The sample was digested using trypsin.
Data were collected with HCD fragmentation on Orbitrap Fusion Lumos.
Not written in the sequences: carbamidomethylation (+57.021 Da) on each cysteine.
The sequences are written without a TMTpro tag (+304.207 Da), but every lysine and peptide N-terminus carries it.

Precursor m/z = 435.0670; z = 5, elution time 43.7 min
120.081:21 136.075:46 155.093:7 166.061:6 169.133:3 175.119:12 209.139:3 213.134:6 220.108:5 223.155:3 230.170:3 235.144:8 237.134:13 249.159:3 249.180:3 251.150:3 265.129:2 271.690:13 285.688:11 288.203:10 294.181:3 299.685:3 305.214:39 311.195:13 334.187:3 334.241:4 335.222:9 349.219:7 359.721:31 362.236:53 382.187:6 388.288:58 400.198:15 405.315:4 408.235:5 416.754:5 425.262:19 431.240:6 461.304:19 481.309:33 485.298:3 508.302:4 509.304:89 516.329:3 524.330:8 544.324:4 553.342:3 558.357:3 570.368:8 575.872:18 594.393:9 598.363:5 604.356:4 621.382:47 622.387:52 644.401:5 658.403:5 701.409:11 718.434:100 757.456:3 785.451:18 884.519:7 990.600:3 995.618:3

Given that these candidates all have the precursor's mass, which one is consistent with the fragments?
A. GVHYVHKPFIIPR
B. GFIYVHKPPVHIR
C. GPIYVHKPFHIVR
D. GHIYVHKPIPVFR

The answer is GFIYVHKPPVHIR, option B.

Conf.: 99%
Annotation: y1 175.119, y2 288.203, y3 425.262, y3 2+ 213.134, y4 524.330, y5 621.382, y5 2+ 311.195, y6 718.434, y6 2+ 359.721, y7 2+ 575.872, y8 2+ 644.401, b1 362.236, b2 509.304, b3 622.387, b4 785.451, b5 884.519, b7 3+ 485.298, y3-NH3 408.235, y5-NH3 604.356, y6-NH3 701.409, a1 334.241, a2 481.309, a3 594.393, a4 757.456, int VH-CO 209.139, int HI-CO 223.155, int VH 237.134, int HI 251.150, int PPV 294.181, int PVH 334.187, int YVH 400.198, int PPVH 431.240, int PPVHI 544.324, int HK 570.368, Imm-F 120.081, Imm-Y 136.075, cleaved tag 305.214